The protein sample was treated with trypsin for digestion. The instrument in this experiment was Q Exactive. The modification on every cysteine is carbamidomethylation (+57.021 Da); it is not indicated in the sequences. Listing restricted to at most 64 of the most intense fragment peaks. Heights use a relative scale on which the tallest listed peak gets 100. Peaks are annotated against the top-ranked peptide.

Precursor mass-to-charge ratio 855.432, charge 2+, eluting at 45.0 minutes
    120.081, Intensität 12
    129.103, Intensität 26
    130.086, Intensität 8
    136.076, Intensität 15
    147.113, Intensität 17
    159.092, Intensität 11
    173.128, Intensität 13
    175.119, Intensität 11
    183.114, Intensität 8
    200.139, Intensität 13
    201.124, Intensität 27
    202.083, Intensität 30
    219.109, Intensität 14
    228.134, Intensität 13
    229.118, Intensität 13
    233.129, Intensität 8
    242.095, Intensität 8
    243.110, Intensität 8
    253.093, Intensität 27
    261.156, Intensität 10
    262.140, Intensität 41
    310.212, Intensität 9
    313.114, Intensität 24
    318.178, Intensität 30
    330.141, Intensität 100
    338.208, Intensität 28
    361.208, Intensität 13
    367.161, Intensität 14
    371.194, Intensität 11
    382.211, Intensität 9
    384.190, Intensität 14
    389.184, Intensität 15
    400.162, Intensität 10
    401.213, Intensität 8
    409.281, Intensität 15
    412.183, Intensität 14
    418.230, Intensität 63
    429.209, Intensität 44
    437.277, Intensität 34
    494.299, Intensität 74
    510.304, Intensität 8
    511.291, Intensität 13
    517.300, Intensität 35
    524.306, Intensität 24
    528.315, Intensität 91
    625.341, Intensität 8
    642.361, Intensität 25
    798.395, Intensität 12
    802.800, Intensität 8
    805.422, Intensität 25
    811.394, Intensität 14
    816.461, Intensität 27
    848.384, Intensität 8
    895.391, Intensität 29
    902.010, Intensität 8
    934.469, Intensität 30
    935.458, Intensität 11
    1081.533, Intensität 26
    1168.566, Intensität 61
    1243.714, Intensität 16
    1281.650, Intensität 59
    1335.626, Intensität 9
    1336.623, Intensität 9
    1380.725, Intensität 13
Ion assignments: 147.113 -> y1 +K | 261.156 -> y2 +N | 318.178 -> y3 +G | 528.315 -> y5 +PI | 642.361 -> y6 +N | 805.422 -> y7 +Y | 934.469 -> y8 +E | 1081.533 -> y9 +F | 1168.566 -> y10 +S | 1281.650 -> y11 +L | 1380.725 -> y12 +V | 202.083 -> b2 +SN | 330.141 -> b3 +Q | 429.209 -> b4 +V | 129.103 -> y1-H2O | 130.086 -> y1-NH3 | 511.291 -> y5-NH3 | 313.114 -> b3-NH3 | 412.183 -> b4-NH3 | 401.213 -> a4 | 173.128 -> internal LS-CO | 183.114 -> internal LS-H2O | 200.139 -> internal QV-CO | 201.124 -> internal LS | 228.134 -> internal QV | 243.110 -> internal NQ | 382.211 -> internal NPIG | 120.081 -> imm F | 136.076 -> imm Y
Best hit: SNQVLSFEYNPIGNK
P(correct): 99%
Molecular formula: C76H116N20O25
Bonds covered: 12 of 14
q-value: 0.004
Order not fixed by the main ion series: S1-N2, P11-I12